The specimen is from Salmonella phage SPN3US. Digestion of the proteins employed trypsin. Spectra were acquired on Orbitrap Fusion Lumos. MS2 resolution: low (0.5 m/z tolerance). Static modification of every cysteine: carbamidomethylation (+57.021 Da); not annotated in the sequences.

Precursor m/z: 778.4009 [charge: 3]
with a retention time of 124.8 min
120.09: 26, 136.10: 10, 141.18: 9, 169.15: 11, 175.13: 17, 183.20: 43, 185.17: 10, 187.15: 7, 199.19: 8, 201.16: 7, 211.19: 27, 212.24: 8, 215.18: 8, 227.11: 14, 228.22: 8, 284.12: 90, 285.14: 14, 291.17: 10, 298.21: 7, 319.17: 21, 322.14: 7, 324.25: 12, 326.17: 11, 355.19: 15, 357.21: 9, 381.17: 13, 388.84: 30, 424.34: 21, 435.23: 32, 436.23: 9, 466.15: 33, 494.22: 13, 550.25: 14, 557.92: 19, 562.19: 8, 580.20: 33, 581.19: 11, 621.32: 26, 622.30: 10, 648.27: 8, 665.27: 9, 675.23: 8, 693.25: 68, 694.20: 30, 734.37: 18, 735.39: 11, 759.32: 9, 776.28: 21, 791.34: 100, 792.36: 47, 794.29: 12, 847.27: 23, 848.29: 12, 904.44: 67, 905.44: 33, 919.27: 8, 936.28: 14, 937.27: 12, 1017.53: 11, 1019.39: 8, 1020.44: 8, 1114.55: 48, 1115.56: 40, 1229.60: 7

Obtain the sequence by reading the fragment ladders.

The precursor has m/z 778.4009 and charge 3+, which gives a neutral mass of 2332.181 Da.

y series, read from the C-terminus, beginning at water plus a proton (19.018):
y1 175.13: +156.11 = R
y2 322.14: +147.01 = F
y3 435.23: +113.09 = L/I
y4 550.25: +115.02 = D
y5 621.32: +71.07 = A
y6 734.37: +113.05 = L/I
y7 791.34: +56.97 = G
y8 904.44: +113.10 = L/I
y9 1017.53: +113.09 = L/I
y10 1114.55: +97.02 = P
y11 1229.60: +115.05 = D
Taking the last y ion from MH+ leaves 1103.59 = unidentified residues

Series: b; read from: N-terminus; start: a proton (1.007):
b? 466.15: +465.14 = unidentified residues
b? 580.20: +114.05 = N
b? 693.25: +113.05 = L/I
b? 794.29: +101.04 = T
b? 936.28: +141.99 = tentatively A + A

Given the precursor mass, the b ion at 936.28 and the y ion at 1229.60 break bonds that are 168.32 apart: a gap, perhaps A + P

Together the steps give [465.14]NLT[141.99][168.32]DPLLGLADLFR, with each open stretch written as its mass. Read L as L or I.

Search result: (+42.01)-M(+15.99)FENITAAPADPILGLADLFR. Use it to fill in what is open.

465.14 = (+42.01)-M(+15.99)FE (calculated 465.157)
141.99 = AA (calculated 142.074)
168.32 = PA (calculated 168.090)
Its calculated mass is 2332.177 Da, and the precursor gives 2332.181.

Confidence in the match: 99%
Assignments: y7 791.34; b5 693.25; y8 904.44; y10 1114.55; y7 isotope 792.36; y10 isotope 1115.56; b4 580.20; y8 isotope 905.44; b3 466.15; y3 435.23; b5 isotope 694.20; imm(F) 120.09; y5 621.32; b7-H2O 847.27; b6-H2O 776.28; y10(2+) 557.92; y6 734.37; y1 175.13; b8 936.28; y4 550.25; b6 794.29; b2(2+) 169.15; y6 isotope 735.39; y9 1017.53; b4 isotope 581.19; y5 isotope 622.30; a5 665.27; y3 isotope 436.23; b5-H2O 675.23; b4-H2O 562.19; b8-NH3 919.27; y2 322.14; y11 1229.60